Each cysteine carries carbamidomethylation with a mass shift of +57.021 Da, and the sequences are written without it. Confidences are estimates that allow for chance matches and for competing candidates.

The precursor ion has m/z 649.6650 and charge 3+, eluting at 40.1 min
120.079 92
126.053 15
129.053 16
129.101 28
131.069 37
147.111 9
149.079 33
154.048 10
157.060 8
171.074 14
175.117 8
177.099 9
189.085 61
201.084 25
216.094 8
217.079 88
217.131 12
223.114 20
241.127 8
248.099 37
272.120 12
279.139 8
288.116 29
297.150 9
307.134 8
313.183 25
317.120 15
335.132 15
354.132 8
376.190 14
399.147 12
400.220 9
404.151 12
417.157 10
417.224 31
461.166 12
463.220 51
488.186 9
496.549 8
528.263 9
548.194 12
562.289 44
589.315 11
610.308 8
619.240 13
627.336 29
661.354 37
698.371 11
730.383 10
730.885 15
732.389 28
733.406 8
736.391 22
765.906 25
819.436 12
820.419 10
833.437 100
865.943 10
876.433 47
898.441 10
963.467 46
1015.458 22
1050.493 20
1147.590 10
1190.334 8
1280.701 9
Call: SEAEAPSKSQVPFSNQLK - 90%
Formula: C84H135N23O30; Precursor error: -0.7 ppm; Cleavages seen: 10 of 17; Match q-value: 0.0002; Neutral mass: 1945.973 Da
Assigned peaks:
y1 147.111
y5 589.315
y6 736.391
y7 833.437
y7++ 417.224
y10 1147.590
y13++ 730.383
y14++ 765.906
y16++ 865.943
b2 217.079
b3 288.116
b4 417.157
b5 488.186
b10 1015.458
y1-H2O 129.101
b4-H2O 399.147
a2 189.085
internal AEA 272.120
internal PSK 313.183
internal PSKSQV 627.336
Imm-F 120.079
y13++ 13C 730.885

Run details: The sample was taken from Arabidopsis thaliana. enzyme=trypsin. The instrument in this experiment was Orbitrap Exploris 480; ions were fragmented by HCD.